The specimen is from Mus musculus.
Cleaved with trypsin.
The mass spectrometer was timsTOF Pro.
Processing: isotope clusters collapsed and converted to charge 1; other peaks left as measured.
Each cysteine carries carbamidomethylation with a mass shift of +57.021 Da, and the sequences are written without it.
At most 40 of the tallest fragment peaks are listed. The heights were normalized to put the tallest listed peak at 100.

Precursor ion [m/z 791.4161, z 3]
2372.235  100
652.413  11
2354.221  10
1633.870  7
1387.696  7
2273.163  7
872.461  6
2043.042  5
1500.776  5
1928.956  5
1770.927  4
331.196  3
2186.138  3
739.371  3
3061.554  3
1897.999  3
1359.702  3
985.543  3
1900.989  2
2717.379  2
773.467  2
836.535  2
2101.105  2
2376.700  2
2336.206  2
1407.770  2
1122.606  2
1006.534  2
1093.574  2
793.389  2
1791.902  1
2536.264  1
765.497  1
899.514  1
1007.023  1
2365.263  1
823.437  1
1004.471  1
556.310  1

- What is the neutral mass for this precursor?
  The value is 2371.226 Da, the product of (m/z − 1.00728) and 3.

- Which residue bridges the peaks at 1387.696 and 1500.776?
  Between the peaks lies a gap of 113.080, matching leucine or isoleucine (L/I), for which the residue mass is 113.084.

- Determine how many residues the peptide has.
  It has 22 residues.

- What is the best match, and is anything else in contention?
  VSSSIQHPETALHISGFHLPSK
Certainty: 99%

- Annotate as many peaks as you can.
  331.20 [y3], 872.46 [y8], 985.54 [y9], 1122.61 [y10], 1407.77 [y13], 1633.87 [y15], 1770.93 [y16], 1006.53 [y18^2], 2186.14 [y20], 1093.57 [y20^2], 2273.16 [y21], 739.37 [b7], 1387.70 [b13], 1500.78 [b14], 1791.90 [b17], 1928.96 [b18], 1359.70 [a13], 2372.24 [precursor]

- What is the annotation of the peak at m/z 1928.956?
  The peak at m/z 1928.956 belongs to b18, i.e. the first 18 residues (VSSSIQHPETALHISGFH), charge 1+.

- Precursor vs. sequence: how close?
  The error is -0.8 ppm, given a calculated m/z of 791.4168.

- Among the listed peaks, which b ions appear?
  b7, b13, b14, b17 and b18.